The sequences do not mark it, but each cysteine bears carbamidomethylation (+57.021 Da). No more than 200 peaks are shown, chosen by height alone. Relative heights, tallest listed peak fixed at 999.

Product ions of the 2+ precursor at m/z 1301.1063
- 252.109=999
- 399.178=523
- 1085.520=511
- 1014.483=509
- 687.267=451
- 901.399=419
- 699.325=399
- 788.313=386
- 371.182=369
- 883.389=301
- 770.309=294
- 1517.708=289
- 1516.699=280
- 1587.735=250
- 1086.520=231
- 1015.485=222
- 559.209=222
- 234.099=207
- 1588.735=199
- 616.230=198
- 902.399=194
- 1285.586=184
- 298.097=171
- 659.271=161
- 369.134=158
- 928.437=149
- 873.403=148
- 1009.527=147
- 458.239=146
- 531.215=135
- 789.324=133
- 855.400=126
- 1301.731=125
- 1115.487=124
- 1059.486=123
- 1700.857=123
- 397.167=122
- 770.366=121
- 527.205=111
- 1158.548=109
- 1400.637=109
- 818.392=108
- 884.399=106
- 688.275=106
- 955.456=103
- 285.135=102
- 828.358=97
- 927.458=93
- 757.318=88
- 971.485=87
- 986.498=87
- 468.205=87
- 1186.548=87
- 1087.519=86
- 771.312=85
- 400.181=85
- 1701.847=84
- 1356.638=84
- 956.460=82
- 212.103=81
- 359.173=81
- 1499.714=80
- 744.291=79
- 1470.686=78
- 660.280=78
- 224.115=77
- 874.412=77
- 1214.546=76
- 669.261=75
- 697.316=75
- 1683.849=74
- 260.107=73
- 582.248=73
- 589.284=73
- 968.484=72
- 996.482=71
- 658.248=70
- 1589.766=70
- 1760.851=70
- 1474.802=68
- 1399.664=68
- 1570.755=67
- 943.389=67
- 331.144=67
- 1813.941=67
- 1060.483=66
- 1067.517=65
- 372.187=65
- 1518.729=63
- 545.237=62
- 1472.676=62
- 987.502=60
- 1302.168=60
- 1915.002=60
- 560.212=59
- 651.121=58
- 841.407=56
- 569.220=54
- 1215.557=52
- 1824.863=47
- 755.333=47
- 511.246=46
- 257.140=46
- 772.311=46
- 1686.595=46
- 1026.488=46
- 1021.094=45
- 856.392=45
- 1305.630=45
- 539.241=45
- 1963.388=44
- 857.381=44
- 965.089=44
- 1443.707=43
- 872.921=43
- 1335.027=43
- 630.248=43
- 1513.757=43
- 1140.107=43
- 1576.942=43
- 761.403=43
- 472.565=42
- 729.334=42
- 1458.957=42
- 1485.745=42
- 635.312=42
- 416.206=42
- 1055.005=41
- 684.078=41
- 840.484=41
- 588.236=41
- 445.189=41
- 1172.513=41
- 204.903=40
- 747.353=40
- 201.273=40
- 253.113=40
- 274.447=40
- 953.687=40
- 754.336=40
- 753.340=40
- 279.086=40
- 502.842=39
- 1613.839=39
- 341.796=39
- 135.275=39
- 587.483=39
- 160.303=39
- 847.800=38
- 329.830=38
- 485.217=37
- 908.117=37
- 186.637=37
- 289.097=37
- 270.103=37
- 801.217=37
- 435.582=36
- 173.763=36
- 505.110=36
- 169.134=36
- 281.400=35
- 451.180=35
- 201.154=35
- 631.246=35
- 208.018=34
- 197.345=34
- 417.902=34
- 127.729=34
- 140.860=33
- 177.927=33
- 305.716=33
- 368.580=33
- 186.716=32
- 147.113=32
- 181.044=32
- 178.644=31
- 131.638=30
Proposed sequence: GGHFCGATLIAPNFVMSAAHCVANV [very high]
Modifications: only the fixed ones | Elemental formula: C113H173N33O32S3 | Calculated mass: 2600.2087 Da | Error: -4.1 ppm | Matched intensity: 66% | Residues whose order the peaks leave open: G1-H3, P12-N13, H20-V25
Fragment annotation:
int. PN	212.103
a3	224.115
b3-H2O	234.099
b3	252.109
b3 13C	253.113
int. HF-CO	257.140
int. CV	260.107
int. HC-CO	270.103
int. HF	285.135
int. CGA	289.097
int. HC	298.097
int. CVA	331.144
int. PNF	359.173
int. AHC	369.134
a4	371.182
a4 13C	372.187
int. HCV	397.167
b4	399.178
b4 13C	400.181
int. CVAN	445.189
int. PNFV	458.239
int. AHCV	468.205
a5	531.215
y5-NH3	545.237
b5	559.209
b5 13C	560.212
a6	588.236
int. PNFVM	589.284
b6	616.230
a7	659.271
a7 13C	660.280
b7-H2O	669.261
b7	687.267
b7 13C	688.275
y6	699.325
y7-NH3	753.340
b8-H2O	770.309
y7	770.366
b8-H2O 13C	771.312
b8-H2O 13C2	772.311
b8	788.313
b8 13C	789.324
y8	841.407
a9	873.403
a9 13C	874.412
b9-H2O	883.389
b9-H2O 13C	884.399
b9	901.399
b9 13C	902.399
y9	928.437
b10-H2O	996.482
b10	1014.483
b10 13C	1015.485
y10	1059.486
y10 13C	1060.483
b11-H2O	1067.517
b11	1085.520
b11 13C	1086.520
b11 13C2	1087.519
y11	1158.548
y12	1305.630
b14	1443.707
y14	1516.699
y14 13C	1517.708
y15	1587.735
y15 13C	1588.735
y16	1700.857
y16 13C	1701.847
b17	1760.851
y17	1813.941

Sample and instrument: Sample origin: Homo sapiens. Experimental condition: clinical group: histologically normal; time: adult; material: monocytes; extract: basic reversed-phase peptide fractionation; method: basic reversed-phase fractionation, LTQ Orbitrap Elite; fraction: 05. The method of fragmentation was HCD.